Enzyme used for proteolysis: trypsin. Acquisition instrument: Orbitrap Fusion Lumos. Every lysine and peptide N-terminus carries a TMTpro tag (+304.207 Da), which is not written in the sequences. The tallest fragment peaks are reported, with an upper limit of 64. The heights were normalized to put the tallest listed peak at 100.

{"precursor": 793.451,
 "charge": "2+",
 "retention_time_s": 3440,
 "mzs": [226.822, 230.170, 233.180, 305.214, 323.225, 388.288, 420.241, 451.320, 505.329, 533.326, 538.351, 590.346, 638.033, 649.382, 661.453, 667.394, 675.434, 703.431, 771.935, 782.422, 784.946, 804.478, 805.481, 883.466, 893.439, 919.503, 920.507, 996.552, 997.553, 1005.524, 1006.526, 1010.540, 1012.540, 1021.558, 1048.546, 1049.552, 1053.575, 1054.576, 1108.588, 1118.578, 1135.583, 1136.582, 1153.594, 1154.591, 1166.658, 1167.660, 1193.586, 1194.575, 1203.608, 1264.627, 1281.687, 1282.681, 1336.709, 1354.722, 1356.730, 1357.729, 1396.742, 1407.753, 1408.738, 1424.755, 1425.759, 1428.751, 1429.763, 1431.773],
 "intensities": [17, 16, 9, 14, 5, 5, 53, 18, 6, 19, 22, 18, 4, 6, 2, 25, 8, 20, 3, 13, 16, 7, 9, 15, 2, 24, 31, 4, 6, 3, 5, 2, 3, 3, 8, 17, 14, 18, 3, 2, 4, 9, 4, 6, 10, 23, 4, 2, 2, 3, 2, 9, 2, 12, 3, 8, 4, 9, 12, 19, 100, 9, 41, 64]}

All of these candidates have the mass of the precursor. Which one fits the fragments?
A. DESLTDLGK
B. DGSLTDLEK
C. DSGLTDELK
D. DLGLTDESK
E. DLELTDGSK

D; DLGLTDESK. Looking at matched b and y ions, we get 4 for A, 6 for B, 5 for C, 16 for D and 8 for E.

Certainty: 99%
Labelled peaks:
305.214 tag ion
420.241 b1
451.320 y1
505.329 a2
533.326 b2
538.351 y2
590.346 b3
649.382 y3-18
667.394 y3
675.434 a4
703.431 b4
782.422 y4
804.478 b5
883.466 y5
919.503 b6
996.552 y6
1048.546 b7
1053.575 y7
1054.576 y7+i
1135.583 b8
1166.658 y8